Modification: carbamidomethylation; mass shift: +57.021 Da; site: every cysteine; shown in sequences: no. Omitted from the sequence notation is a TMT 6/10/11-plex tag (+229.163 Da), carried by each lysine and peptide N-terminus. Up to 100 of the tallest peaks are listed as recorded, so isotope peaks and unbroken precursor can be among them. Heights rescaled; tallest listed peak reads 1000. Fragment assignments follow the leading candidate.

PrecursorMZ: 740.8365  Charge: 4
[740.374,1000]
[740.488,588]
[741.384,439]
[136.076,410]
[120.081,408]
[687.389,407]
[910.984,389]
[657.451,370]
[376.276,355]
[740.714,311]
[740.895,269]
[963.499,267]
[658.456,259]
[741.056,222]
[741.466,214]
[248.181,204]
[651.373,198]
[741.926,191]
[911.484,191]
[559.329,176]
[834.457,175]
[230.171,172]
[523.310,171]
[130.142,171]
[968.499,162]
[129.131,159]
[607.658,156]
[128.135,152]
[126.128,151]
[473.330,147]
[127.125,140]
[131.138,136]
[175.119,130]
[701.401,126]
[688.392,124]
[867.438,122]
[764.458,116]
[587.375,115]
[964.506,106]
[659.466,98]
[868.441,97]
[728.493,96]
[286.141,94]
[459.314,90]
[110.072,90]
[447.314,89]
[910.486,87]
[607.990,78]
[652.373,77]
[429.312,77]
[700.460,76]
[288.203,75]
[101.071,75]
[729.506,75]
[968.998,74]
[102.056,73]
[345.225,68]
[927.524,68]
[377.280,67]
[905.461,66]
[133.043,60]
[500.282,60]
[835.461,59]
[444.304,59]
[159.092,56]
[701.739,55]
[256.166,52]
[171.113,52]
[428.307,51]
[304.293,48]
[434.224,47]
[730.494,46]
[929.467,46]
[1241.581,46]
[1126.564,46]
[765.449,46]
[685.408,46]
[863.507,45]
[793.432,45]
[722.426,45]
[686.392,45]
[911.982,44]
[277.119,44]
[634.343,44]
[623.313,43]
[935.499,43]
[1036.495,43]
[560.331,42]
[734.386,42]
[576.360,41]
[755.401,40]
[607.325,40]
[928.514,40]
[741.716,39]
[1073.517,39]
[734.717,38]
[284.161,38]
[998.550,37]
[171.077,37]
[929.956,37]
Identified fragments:
- Q immonium, 101.071
- E immonium, 102.056
- F immonium, 120.081
- tag reporter, 126.128
- tag reporter, 127.125
- tag reporter, 128.135
- tag reporter, 129.131
- tag reporter, 130.142
- tag reporter, 131.138
- C(cam) immonium, 133.043
- Y immonium, 136.076
- tag ion, 230.171
- y1, 376.276
- y1 iso1, 377.280
- b2, 444.304
- y2-CH4SO, 459.314
- y2, 523.310
- b3, 559.329
- b3 iso1, 560.331
- y3-CH4SO, 587.375
- y3-NH3, 634.343
- y3, 651.373
- y3 iso1, 652.373
- b4, 687.389
- b4 iso1, 688.392
- y4-CH4SO, 700.460
- y4, 764.458
- b5, 834.457
- b5 iso1, 835.461
- y5-NH3, 910.486
- y5, 927.524
- a6, 935.499
- b6, 963.499
- b6 iso1, 964.506
- y6, 998.550
- b7, 1126.564
- b8, 1241.581
Peptide candidates:
1. TIDQFEYDGCDNCDAYLQM[+15.9949]K (prob. 0.99)
Molecular formula: C120[13C]8H192N28[15N]2O44S3 | Explained intensity: 39% | Backbone bonds with an ion: 13 of 19 | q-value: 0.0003 | Precursor neutral mass: 2959.317 Da

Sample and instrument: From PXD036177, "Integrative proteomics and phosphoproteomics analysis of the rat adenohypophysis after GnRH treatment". The biological source of the sample is Rattus norvegicus. Experimental condition: material: adenohypophysis; multiplexed conditions: negative control and GnRH (gonadorelin) treated. Protein digestion was performed with trypsin. Run on Q Exactive HF, fragmented with HCD.